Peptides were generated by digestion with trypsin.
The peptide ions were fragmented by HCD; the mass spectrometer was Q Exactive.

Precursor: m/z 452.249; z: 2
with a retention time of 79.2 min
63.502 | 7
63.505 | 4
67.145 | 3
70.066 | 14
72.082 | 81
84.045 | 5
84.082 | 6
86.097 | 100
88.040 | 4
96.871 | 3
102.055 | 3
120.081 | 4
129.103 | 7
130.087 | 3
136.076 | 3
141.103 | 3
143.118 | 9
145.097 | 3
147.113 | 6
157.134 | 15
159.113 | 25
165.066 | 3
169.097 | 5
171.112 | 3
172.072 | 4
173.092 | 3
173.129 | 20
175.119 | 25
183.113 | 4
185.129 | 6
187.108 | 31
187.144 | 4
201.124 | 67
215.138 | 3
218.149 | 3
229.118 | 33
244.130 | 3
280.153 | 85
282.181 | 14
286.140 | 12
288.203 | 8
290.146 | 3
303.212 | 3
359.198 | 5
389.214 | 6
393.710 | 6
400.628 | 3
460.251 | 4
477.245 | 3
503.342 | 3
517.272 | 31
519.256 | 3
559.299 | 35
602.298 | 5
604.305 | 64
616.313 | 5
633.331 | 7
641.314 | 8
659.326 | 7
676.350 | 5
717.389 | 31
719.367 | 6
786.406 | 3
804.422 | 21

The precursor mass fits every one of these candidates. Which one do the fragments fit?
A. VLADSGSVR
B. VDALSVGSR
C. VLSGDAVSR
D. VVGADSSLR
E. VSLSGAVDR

Selected: E, VSLSGAVDR. Matched b and y ions per candidate: 2 for A, 3 for B, 3 for C, 3 for D and 10 for E.

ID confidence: confident
Fragment matches: Imm-V 72.08, Imm-L/I 86.10, Imm-D 88.04, int AV-CO 143.12, a2+ 159.11, b2-H2O+ 169.10, int AV 171.11, int SL-CO 173.13, y1+ 175.12, int SL-H2O 183.11, b2+ 187.11, int SL 201.12, b3-H2O+ 282.18, int AVD 286.14, y2+ 290.15, y7++ 359.20, y3+ 389.21, y8-H2O++ 393.71, y4+ 460.25, y5+ 517.27, y6+ 604.31, y7+ 717.39, y8-H2O+ 786.41, y8+ 804.42